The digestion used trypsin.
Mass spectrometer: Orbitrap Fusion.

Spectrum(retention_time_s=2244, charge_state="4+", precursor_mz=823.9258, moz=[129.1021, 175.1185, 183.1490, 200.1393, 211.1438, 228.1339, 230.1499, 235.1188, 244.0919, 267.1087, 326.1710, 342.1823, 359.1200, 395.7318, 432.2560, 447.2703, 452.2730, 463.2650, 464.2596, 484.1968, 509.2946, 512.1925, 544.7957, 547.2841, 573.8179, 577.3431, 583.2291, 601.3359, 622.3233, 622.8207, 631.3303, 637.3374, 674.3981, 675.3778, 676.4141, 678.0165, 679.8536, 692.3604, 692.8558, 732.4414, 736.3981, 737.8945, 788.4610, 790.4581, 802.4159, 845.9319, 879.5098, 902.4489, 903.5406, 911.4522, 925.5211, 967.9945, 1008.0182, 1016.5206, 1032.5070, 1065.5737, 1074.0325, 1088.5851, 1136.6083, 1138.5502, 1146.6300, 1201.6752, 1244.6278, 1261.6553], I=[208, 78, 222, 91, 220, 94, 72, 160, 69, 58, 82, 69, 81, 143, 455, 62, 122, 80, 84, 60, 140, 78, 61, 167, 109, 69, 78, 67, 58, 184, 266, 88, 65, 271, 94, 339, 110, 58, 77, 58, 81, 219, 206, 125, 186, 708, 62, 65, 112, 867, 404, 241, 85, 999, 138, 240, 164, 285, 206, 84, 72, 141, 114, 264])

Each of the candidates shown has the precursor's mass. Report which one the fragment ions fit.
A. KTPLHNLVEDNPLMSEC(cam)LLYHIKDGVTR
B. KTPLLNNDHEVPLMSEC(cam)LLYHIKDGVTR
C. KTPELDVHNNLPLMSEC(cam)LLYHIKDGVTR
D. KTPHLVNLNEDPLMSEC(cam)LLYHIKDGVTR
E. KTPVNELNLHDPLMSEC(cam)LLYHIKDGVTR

Answer: D (KTPHLVNLNEDPLMSEC(cam)LLYHIKDGVTR). Matched b and y ions: 26 for A, 23 for B, 23 for C, 35 for D and 26 for E.

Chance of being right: 0.99
Fragment annotation: 175.12 -> y1, 432.26 -> y4, 547.28 -> y5, 675.38 -> y6, 788.46 -> y7, 925.52 -> y8, 463.27 -> y8++, 1088.59 -> y9, 544.80 -> y9++, 1201.68 -> y10, 601.34 -> y10++, 737.89 -> y12++, 802.42 -> y13++, 845.93 -> y14++, 911.45 -> y15++, 967.99 -> y16++, 1016.52 -> y17++, 678.02 -> y17+++, 1074.03 -> y18++, 1138.55 -> y19++, 230.15 -> b2, 464.26 -> b4, 577.34 -> b5, 676.41 -> b6, 790.46 -> b7, 395.73 -> b7++, 903.54 -> b8, 452.27 -> b8++, 509.29 -> b9++, 1146.63 -> b10, 573.82 -> b10++, 1261.66 -> b11, 631.33 -> b11++, 679.85 -> b12++, 736.40 -> b13++, 902.45 -> y15-H2O++, 1244.63 -> b11-NH3, 622.32 -> b11-H2O++, 622.82 -> b11-NH3++, 183.15 -> int PL-CO, 200.14 -> int NL-CO, 211.14 -> int PL, 228.13 -> int NL, 235.12 -> int PH, 244.09 -> int NE, 326.17 -> int DPL, 342.18 -> int PLM, 359.12 -> int NED, 447.27 -> int PHLV, 674.40 -> int PHLVNL